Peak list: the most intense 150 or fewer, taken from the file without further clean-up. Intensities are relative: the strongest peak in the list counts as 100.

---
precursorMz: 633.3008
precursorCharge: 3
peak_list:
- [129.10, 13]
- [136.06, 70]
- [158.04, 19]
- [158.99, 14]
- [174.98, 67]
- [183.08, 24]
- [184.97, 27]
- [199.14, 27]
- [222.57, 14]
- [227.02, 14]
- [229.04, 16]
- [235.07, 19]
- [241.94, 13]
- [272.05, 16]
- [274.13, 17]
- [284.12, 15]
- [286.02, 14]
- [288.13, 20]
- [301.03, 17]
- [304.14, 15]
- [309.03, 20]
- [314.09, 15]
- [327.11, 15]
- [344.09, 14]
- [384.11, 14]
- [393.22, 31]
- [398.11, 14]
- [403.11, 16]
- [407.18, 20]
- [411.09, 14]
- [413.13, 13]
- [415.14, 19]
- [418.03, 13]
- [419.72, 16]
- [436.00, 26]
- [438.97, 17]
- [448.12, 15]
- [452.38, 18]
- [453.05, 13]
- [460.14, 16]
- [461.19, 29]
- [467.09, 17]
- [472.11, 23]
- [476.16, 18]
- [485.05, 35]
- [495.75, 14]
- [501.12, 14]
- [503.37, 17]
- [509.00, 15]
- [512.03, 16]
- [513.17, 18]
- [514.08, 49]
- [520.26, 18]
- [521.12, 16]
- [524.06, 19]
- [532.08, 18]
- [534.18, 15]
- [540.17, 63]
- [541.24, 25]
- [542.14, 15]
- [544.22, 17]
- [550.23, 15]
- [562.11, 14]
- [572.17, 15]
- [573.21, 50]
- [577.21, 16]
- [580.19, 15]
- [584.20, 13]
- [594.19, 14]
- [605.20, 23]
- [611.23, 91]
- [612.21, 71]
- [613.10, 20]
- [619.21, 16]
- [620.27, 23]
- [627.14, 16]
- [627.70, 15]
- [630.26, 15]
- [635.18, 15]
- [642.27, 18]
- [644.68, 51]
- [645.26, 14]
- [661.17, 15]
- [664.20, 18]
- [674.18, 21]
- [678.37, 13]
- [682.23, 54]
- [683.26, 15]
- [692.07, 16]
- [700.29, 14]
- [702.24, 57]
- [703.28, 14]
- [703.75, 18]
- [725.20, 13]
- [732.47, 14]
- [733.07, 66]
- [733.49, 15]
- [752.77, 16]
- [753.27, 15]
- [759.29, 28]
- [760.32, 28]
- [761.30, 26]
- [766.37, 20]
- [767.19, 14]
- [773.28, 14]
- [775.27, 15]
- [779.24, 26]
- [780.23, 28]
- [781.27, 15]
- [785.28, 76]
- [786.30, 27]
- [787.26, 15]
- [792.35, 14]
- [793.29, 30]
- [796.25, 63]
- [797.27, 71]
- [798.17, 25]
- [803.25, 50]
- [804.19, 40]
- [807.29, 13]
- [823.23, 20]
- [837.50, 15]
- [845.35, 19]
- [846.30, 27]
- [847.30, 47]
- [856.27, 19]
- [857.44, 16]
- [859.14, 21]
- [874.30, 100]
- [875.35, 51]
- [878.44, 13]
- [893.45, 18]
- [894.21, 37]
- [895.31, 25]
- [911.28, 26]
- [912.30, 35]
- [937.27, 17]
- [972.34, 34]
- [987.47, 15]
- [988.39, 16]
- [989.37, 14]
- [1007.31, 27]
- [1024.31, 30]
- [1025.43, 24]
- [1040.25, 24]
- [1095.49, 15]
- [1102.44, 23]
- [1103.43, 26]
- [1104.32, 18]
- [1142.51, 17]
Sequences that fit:
* SRSELETALDNAASYDR: 99%
Modified residues: none; Elemental formula: C77H124N24O32; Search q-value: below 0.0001; Protein: D-alanine--D-alanine ligase (ddl, Q10X06); Order not shown by the fragments: S1-E4, Y15-D16
Interpreted peaks: y1 174.98, y3 453.05, y4 540.17, y5 611.23, y6 682.23, y7 796.25, y8 911.28, y9 1024.31, y10 1095.49, b4 460.14, b5 573.21, b6 702.24, b7 803.25, b8 874.30, b9 987.47, b10 1102.44, b12^2+ 644.68, y1-NH3 158.04, y2-H2O 272.05, y5-NH3 594.19, y6-H2O 664.20, y7-NH3 779.24, b3-NH3 314.09, b7-H2O 785.28, b2-NH3 or y3^2+ 227.02, imm. Y 136.06, y4 M+1 541.24, y6 M+1 683.26, b6 M+1 703.28, b8 M+1 875.35, y9 M+1 1025.43

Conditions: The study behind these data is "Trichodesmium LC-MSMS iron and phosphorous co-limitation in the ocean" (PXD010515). Organism(s): Trichodesmium erythraeum IMS101. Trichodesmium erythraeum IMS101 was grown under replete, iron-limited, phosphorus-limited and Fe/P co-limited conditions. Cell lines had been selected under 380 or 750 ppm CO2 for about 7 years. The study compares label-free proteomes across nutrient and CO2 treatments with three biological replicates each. Sample details: strain: IMS101. Digestion of the proteins employed trypsin. Spectra were acquired on Orbitrap Fusion. The fragment scans are low resolution (about ±0.5 m/z).